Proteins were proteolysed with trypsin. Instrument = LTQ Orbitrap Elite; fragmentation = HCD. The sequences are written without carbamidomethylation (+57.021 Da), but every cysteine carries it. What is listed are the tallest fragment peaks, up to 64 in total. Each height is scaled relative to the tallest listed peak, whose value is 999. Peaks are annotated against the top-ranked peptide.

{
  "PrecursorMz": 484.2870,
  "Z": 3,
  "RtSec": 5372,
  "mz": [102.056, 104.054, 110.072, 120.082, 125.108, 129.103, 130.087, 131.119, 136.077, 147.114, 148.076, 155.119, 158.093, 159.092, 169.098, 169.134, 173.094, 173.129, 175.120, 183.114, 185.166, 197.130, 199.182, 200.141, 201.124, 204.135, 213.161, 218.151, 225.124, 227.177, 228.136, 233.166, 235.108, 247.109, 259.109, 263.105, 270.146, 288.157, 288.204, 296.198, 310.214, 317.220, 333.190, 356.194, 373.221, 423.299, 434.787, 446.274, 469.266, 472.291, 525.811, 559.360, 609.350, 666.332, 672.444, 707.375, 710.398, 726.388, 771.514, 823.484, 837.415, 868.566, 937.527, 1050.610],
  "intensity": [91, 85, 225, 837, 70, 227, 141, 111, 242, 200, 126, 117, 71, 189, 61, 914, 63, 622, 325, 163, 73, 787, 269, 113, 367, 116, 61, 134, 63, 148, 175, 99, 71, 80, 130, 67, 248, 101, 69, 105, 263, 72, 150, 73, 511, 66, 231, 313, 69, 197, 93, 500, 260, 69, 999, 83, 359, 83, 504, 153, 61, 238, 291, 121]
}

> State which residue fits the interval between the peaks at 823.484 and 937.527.
The gap comes to 114.043. The residue that fits is asparagine (N), residue mass 114.043.

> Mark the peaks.
110.07: Imm-H, 158.09: y(1)-NH3, 173.13: a(2), 175.12: y(1), 183.11: b(2)-H2O, 201.12: b(2), 228.14: y(4)-NH3++, 270.15: b(3)-H2O, 288.16: b(3), 356.19: y(3)-NH3, 373.22: y(3), 469.27: y(8)++, 472.29: y(4), 525.81: y(9)++, 609.35: y(5), 710.40: y(6), 823.48: y(7), 937.53: y(8), 1050.61: y(9)

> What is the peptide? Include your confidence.
- LSSLLNLTHVPTR (99%)
Looks chimeric with: VPVLLLSAR [z=2] - 197.13: b(2), 296.20: b(3), 333.19: y(3), 446.27: y(4), 559.36: y(5), 672.44: y(6), 771.51: y(7), 868.57: y(8)